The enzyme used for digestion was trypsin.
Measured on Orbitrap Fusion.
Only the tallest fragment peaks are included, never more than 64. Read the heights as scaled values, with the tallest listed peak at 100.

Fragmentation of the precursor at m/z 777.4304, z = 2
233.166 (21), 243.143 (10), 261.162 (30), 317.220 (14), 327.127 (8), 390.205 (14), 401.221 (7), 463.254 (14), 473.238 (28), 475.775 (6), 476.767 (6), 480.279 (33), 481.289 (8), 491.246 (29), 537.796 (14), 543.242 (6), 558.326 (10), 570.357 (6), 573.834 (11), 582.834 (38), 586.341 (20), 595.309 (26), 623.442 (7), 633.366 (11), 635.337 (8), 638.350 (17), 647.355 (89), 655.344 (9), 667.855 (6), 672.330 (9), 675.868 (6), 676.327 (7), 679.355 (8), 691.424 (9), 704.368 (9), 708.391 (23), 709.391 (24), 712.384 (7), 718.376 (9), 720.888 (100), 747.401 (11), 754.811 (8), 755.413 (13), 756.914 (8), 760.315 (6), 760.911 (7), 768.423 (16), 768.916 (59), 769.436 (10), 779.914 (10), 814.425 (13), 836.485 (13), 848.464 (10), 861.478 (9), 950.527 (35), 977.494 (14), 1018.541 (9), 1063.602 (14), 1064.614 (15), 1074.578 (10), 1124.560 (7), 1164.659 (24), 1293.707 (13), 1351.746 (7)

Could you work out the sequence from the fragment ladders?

A neutral mass of 1552.846 Da follows from the precursor at m/z 777.4304 with charge 2+.

We read the y series from the C-terminus, starting from water plus a proton (19.018):
y? 317.220: +298.202 = residues left unassigned
y? 480.279: +163.059 = Y
y? 595.309: +115.030 = D
y? 708.391: +113.082 = L/I
y? 836.485: +128.094 = K
y? 950.527: +114.042 = N
y? 1063.602: +113.075 = L/I
y? 1164.659: +101.057 = T
y? 1293.707: +129.048 = E
From the final y ion to the whole peptide (MH+): 260.15 = a gap consistent with F + L/I

b ladder from the N-terminus, baseline proton = 1.007:
b2 261.162: +260.155 = a gap consistent with F + L/I
b3 390.205: +129.043 = E
b4 491.246: +101.041 = T
b6 718.376: +227.130 = a gap consistent with A + R, or L/I + N, or Q + V
b? 1074.578: +356.202 = residues left unassigned

These singly charged ions give only part of the sequence: <260.155>ETLNKLDY<298.202>. L stands for leucine or isoleucine, which have the same mass.

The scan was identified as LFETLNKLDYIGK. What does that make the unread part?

- LF: calculated 260.152, observed 260.155
- IGK: calculated 298.200, observed 298.202
The peptide's calculated mass is 1552.850 Da.

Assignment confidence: 99%
Peaks accounted for: 317.220 y3 +IGK, 480.279 y4 +Y, 595.309 y5 +D, 708.391 y6 +L, 836.485 y7 +K, 950.527 y8 +N, 475.775 y8++, 1063.602 y9 +L, 1164.659 y10 +T, 582.834 y10++, 1293.707 y11 +E, 647.355 y11++, 720.888 y12++ +F, 261.162 b2 +LF, 390.205 b3 +E, 491.246 b4 +T, 718.376 b6 +LN, 1074.578 b9 +KLD, 537.796 b9++, 675.868 b11++ +YI, 704.368 b12++ +G, 463.254 y4-NH3, 573.834 y10-H2O++, 638.350 y11-H2O++, 712.384 y12-NH3++, 473.238 b4-H2O, 233.166 a2, 768.423 p-H2O++, 768.916 p-NH3++, 243.143 internal NK, 1064.614 y9 isotope